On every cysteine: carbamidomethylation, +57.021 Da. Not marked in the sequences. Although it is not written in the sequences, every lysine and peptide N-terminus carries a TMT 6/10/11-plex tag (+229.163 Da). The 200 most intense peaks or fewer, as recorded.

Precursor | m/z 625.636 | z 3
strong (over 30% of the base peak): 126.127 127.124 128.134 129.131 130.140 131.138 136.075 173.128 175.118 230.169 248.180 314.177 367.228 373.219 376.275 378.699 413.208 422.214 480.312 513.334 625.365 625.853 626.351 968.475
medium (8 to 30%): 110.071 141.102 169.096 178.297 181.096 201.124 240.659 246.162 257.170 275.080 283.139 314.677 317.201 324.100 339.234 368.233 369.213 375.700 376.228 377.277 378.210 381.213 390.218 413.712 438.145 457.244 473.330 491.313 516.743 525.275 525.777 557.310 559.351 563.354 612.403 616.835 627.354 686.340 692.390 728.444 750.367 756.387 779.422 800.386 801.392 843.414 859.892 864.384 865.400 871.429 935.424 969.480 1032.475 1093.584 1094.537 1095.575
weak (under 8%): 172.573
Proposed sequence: HLM[+15.9949]ESPANEM[+15.9949]TPTR
Probability correct: 99%
Other candidates: none found
Modified residues: oxidation on M3 and oxidation on M10 | Formula: C74[13C]4H128N21[15N]O27S2 | Matched intensity: 53% | Bond coverage: 9 of 13 | Organism: Mus musculus
Identified fragments: 110.071 is H immonium, 126.127 is tag reporter, 127.124 is tag reporter, 128.134 is tag reporter, 129.131 is tag reporter, 130.140 is tag reporter, 131.138 is tag reporter, 175.118 is y(1), 230.169 is whole tag, 240.659 is b(2)++, 283.139 is int. PAN, 314.177 is b(3)++, 314.677 is b(3)++ isotope, 339.234 is a(1), 367.228 is b(1), 368.233 is b(1) isotope, 373.219 is y(3), 378.699 is b(4)++, 413.208 is b(5)-H2O++, 413.712 is b(5)-H2O++ isotope, 422.214 is b(5)++, 457.244 is y(4)-NH3, 480.312 is b(2), 516.743 is y(9)++, 686.340 is y(6)-CH4SO, 692.390 is b(4)-CH4SO, 756.387 is b(4), 779.422 is b(5)-CH4SO, 800.386 is y(7)-CH4SO, 801.392 is y(7)-CH4SO isotope, 843.414 is b(5), 864.384 is y(7), 871.429 is y(8)-CH4SO, 935.424 is y(8), 968.475 is y(9)-CH4SO, 969.480 is y(9)-CH4SO isotope, 1032.475 is y(9)

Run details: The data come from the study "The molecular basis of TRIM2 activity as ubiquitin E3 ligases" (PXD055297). The study covers Homo sapiens and Mus musculus. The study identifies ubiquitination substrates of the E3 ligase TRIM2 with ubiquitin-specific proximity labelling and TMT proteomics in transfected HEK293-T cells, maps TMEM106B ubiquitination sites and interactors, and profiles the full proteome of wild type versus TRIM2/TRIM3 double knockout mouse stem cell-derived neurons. Experimental condition: method: TMT isobaric labelling, high pH reversed-phase fractionation, nanoLC-MS/MS DDA; fraction: fraction 7. The peptides come from proteins digested with trypsin. Fragmentation technique: HCD.